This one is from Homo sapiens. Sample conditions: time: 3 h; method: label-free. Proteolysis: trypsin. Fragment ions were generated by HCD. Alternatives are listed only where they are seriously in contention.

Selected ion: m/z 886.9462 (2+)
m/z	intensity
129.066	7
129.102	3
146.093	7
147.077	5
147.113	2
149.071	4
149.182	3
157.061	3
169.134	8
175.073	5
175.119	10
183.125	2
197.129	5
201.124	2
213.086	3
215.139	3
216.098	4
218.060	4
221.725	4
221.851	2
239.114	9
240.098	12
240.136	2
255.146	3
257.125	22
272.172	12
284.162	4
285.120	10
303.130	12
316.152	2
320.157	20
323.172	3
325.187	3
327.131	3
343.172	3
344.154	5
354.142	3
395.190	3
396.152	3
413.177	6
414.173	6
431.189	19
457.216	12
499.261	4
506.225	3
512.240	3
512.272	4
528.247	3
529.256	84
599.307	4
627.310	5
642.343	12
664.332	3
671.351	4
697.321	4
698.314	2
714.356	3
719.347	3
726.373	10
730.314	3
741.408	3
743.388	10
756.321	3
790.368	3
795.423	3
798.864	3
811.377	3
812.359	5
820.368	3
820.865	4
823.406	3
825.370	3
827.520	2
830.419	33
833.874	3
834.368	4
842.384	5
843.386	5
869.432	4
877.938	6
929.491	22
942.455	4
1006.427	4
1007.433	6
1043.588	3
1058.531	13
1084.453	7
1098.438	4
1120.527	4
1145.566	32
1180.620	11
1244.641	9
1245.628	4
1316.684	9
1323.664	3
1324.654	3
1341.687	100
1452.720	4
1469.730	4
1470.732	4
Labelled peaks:
147.077 a2
157.061 b2-H2O
169.134 internal-PV-CO
175.073 b2
175.119 y1
197.129 internal-PV
215.139 internal-TI
216.098 internal-SQ
255.146 y2-NH3
257.125 internal-QQ
272.172 y2
284.162 internal-PVS
285.120 b3-H2O
303.130 b3
316.152 internal-VSE
325.187 internal-QPV
344.154 internal-SQQ
413.177 b4-H2O
431.189 b4
512.272 internal-PVSEV
528.247 b5
529.256 y4
599.307 internal-PVSEVS
627.310 b6
642.343 y5
671.351 y12^2
697.321 b7-NH3
743.388 y6
825.370 b8-H2O
830.419 y7
843.386 b8
929.491 y8
942.455 b9
1058.531 y9
1145.566 y10
1244.641 y11
1324.654 y12-NH3
1341.687 y12
1452.720 y13-NH3
Best candidate: SSQQPVSEVSTIPC[Carbamidomethyl]PR via the M+1 peak (0.90)
Mods: carbamidomethylation on C14
Chemical formula: C73H122N22O27S
Matched intensity: 65%
Bond coverage: 13 of 15
Neutral mass: 1771.878 Da (M+1 peak)
Residues whose order the peaks leave open: P13-C14